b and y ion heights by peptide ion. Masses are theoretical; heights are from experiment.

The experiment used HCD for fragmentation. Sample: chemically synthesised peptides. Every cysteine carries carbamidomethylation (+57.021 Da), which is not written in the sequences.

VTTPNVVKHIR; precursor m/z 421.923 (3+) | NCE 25
peak 175.119 / 4 <y1>; peak 201.123 / 17 <b2>; peak 213.135 / 2 <y3 2+>; peak 288.203 / 2 <y2>; peak 425.262 / 8 <y3>; peak 433.272 / 6 <y7 2+>;
peak 481.798 / 94 <y8 2+>; peak 532.322 / 100 <y9 2+>; peak 553.357 / 9 <y4>; peak 582.846 / 61 <y10 2+>; peak 652.425 / 12 <y5>; peak 751.494 / 4 <y6>;
peak 865.537 / 4 <y7>; peak 962.589 / 7 <y8>

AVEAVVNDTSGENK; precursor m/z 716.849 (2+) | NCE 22
peak 147.113 / 4 <y1>; peak 171.113 / 40 <b2>; peak 261.156 / 17 <y2>; peak 300.155 / 41 <b3>; peak 371.193 / 86 <b4>; peak 390.198 / 4 <y3>;
peak 447.220 / 12 <y4>; peak 470.261 / 93 <b5>; peak 482.223 / 2 <y9 2+>; peak 531.757 / 3 <y10 2+>; peak 534.252 / 13 <y5>; peak 567.275 / 4 <y11 2+>;
peak 569.329 / 34 <b6>; peak 631.797 / 36 <y12 2+>; peak 635.299 / 11 <y6>; peak 681.331 / 2 <y13 2+>; peak 683.372 / 5 <b7>; peak 750.326 / 18 <y7>;
peak 798.399 / 4 <b8>; peak 864.369 / 65 <y8>; peak 899.447 / 4 <b9>; peak 963.438 / 100 <y9>; peak 986.479 / 2 <b10>; peak 1062.506 / 32 <y10>;
peak 1133.543 / 22 <y11>; peak 1172.543 / 4 <b12>; peak 1262.586 / 14 <y12>; peak 1286.586 / 2 <b13>

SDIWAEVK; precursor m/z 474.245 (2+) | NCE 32
peak 147.113 / 20 <y1>; peak 203.066 / 32 <b2>; peak 246.181 / 36 <y2>; peak 316.150 / 5 <b3>; peak 373.216 / 4 <y6 2+>; peak 375.224 / 11 <y3>;
peak 446.261 / 53 <y4>; peak 502.230 / 3 <b4>; peak 573.267 / 2 <b5>; peak 632.340 / 100 <y5>; peak 745.424 / 38 <y6>; peak 860.451 / 6 <y7>

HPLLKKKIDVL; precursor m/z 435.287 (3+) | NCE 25
peak 132.102 / 65 <y1>; peak 231.170 / 8 <y2>; peak 235.119 / 16 <b2>; peak 358.239 / 6 <y6 2+>; peak 359.242 / 5 <b6 2+>; peak 423.290 / 3 <b7 2+>;
peak 461.287 / 6 <b4>; peak 479.832 / 5 <b8 2+>; peak 535.371 / 3 <y9 2+>; peak 537.345 / 27 <b9 2+>; peak 583.897 / 82 <y10 2+>; peak 586.879 / 100 <b10 2+>;
peak 587.376 / 72 <y5>; peak 715.471 / 7 <y6>

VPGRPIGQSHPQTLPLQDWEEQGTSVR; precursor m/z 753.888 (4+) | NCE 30
peak 175.119 / 13 <y1>; peak 274.187 / 7 <y2>; peak 324.177 / 1 <y6 2+>; peak 339.208 / 12 <b7 2+>; peak 361.219 / 18 <y3>; peak 410.251 / 4 <b4>;
peak 452.577 / 4 <b13 3+>; peak 462.267 / 13 <y4>; peak 490.272 / 6 <b14 3+>; peak 515.283 / 3 <b10 2+>; peak 519.289 / 66 <y5>; peak 522.623 / 4 <b15 3+>;
peak 546.259 / 4 <y9 2+>; peak 603.004 / 2 <b17 3+>; peak 627.839 / 7 <b12 2+>; peak 641.346 / 5 <b18 3+>; peak 647.347 / 47 <y6>; peak 678.363 / 24 <b13 2+>;
peak 703.373 / 4 <b19 3+>; peak 734.905 / 100 <b14 2+>; peak 746.387 / 6 <b20 3+>; peak 776.390 / 77 <y7>; peak 783.431 / 8 <b15 2+>; peak 805.468 / 1 <b8>;
peak 839.973 / 53 <b16 2+>; peak 851.094 / 1 <b23 3+>; peak 892.500 / 2 <b9>; peak 904.002 / 33 <b17 2+>; peak 905.432 / 59 <y8>; peak 961.516 / 97 <b18 2+>;
peak 1029.559 / 22 <b10>; peak 1054.555 / 15 <b19 2+>; peak 1091.512 / 13 <y9>; peak 1119.077 / 6 <b20 2+>; peak 1183.598 / 2 <b21 2+>; peak 1206.539 / 20 <y10>;
peak 1334.597 / 2 <y11>; peak 1468.802 / 6 <b14>

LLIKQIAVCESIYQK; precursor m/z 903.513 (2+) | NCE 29
peak 147.113 / 30 <y1>; peak 227.175 / 100 <b2>; peak 275.171 / 29 <y2>; peak 340.259 / 29 <b3>; peak 438.235 / 61 <y3>; peak 596.413 / 54 <b5>;
peak 638.351 / 19 <y5>; peak 709.497 / 32 <b6>; peak 733.887 / 50 <y12 2+>; peak 767.393 / 14 <y6>; peak 780.534 / 21 <b7>; peak 790.429 / 33 <y13 2+>;
peak 846.971 / 11 <y14 2+>; peak 879.603 / 24 <b8>; peak 927.424 / 55 <y7>; peak 1026.492 / 33 <y8>; peak 1097.530 / 95 <y9>; peak 1210.614 / 69 <y10>;
peak 1338.672 / 66 <y11>; peak 1466.767 / 26 <y12>; peak 1579.851 / 10 <y13>

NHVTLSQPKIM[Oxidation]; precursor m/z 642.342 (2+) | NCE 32
peak 166.053 / 12 <y1>; peak 252.109 / 100 <b2>; peak 279.137 / 17 <y2>; peak 351.178 / 47 <b3>; peak 407.232 / 3 <y3>; peak 452.225 / 9 <b4>;
peak 504.285 / 62 <y4>; peak 559.819 / 5 <b10 2+>; peak 565.309 / 6 <b5>; peak 585.321 / 7 <y10 2+>; peak 632.344 / 3 <y5>; peak 652.341 / 6 <b6>;
peak 719.376 / 15 <y6>; peak 780.400 / 12 <b7>; peak 832.460 / 9 <y7>; peak 933.507 / 44 <y8>; peak 1005.548 / 3 <b9>; peak 1032.576 / 22 <y9>

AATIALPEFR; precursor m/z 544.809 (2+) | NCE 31
peak 143.081 / 8 <b2>; peak 175.119 / 4 <y1>; peak 244.129 / 24 <b3>; peak 322.187 / 14 <y2>; peak 331.187 / 1 <y5 2+>; peak 357.213 / 8 <b4>;
peak 428.250 / 7 <b5>; peak 451.230 / 1 <y3>; peak 548.283 / 74 <y4>; peak 661.367 / 39 <y5>; peak 732.404 / 100 <y6>; peak 845.488 / 18 <y7>;
peak 946.536 / 8 <y8>

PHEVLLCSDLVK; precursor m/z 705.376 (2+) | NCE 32
peak 147.113 / 25 <y1>; peak 235.119 / 100 <b2>; peak 246.181 / 12 <y2>; peak 359.265 / 9 <y3>; peak 364.162 / 25 <b3>; peak 463.230 / 16 <b4>;
peak 474.292 / 3 <y4>; peak 526.247 / 9 <b9 2+>; peak 576.314 / 15 <b5>; peak 656.850 / 44 <y11 2+>; peak 689.398 / 13 <b6>; peak 721.355 / 16 <y6>;
peak 834.439 / 20 <y7>; peak 849.429 / 2 <b7>; peak 936.461 / 2 <b8>; peak 947.523 / 28 <y8>; peak 1046.591 / 34 <y9>; peak 1051.488 / 15 <b9>;
peak 1164.572 / 11 <b10>; peak 1175.634 / 52 <y10>; peak 1263.640 / 4 <b11>; peak 1312.693 / 4 <y11>

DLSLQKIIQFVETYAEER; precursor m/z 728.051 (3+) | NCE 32
peak 175.119 / 14 <y1>; peak 229.118 / 27 <b2>; peak 304.162 / 18 <y2>; peak 316.150 / 13 <b3>; peak 429.234 / 2 <b4>; peak 433.204 / 12 <y3>;
peak 504.241 / 36 <y4>; peak 520.311 / 4 <b9 2+>; peak 557.293 / 9 <b5>; peak 593.845 / 4 <b10 2+>; peak 667.305 / 34 <y5>; peak 685.388 / 6 <b6>;
peak 768.352 / 54 <y6>; peak 798.472 / 27 <b7>; peak 813.430 / 3 <y13 2+>; peak 897.395 / 100 <y7>; peak 911.556 / 19 <b8>; peak 934.002 / 3 <y15 2+>;
peak 977.518 / 10 <y16 2+>; peak 996.463 / 31 <y8>; peak 1039.615 / 22 <b9>; peak 1143.532 / 30 <y9>; peak 1186.683 / 12 <b10>; peak 1271.590 / 11 <y10>;
peak 1384.674 / 10 <y11>; peak 1497.758 / 6 <y12>